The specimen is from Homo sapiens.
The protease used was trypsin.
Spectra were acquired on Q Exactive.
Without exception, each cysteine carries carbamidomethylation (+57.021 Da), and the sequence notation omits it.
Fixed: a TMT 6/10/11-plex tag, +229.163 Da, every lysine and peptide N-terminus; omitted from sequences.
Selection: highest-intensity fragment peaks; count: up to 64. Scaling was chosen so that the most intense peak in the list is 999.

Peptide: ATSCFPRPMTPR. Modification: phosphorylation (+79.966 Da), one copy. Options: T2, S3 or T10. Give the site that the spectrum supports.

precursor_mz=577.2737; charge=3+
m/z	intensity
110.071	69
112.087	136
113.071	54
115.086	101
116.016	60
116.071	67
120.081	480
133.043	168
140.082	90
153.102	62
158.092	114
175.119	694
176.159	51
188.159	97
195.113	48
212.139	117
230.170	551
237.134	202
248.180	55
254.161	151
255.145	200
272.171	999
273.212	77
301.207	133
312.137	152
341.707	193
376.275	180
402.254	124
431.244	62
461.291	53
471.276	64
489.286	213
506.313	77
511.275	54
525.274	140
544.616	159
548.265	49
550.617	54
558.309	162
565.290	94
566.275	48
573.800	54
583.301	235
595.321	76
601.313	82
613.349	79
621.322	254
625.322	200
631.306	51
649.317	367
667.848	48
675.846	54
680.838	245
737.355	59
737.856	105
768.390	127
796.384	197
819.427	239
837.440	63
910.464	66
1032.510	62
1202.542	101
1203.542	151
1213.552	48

On the basis of b3 at 489.286, b4 at 649.317 and b5 at 796.384, the site that fits is T10, not S3. b3 at 489.286, b4 at 649.317 and b5 at 796.384 will fit T10 but will not fit T2. Result: site T10, ATSCFPRPMT[Phospho]PR.

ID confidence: 0.99
Interpreted peaks:
| m/z | ion |
|---|---|
| 272.171 | y2 |
| 175.119 | y1 |
| 230.170 | whole tag |
| 120.081 | imm. F |
| 649.317 | b4 |
| 621.322 | a4 |
| 680.838 | b10-H3PO4++ |
| 583.301 | y5-H3PO4 |
| 489.286 | b3 |
| 255.145 | y2-NH3 |
| 796.384 | b5 |
| 133.043 | imm. C(cam) |
| 544.616 | precursor-H3PO4+++ |
| 254.161 | y2-H2O |
| 525.274 | b7++ |
| 112.087 | imm. R-NH3 |
| 301.207 | b1 |
| 768.390 | a5 |
| 402.254 | b2 |
| 158.092 | y1-NH3 |
| 565.290 | b8-NH3++ |
| 273.212 | a1 |
| 471.276 | b3-H2O |
| 1032.510 | b7-NH3 |
| 573.800 | b8++ |
| 461.291 | a3 |
| 631.306 | b4-H2O |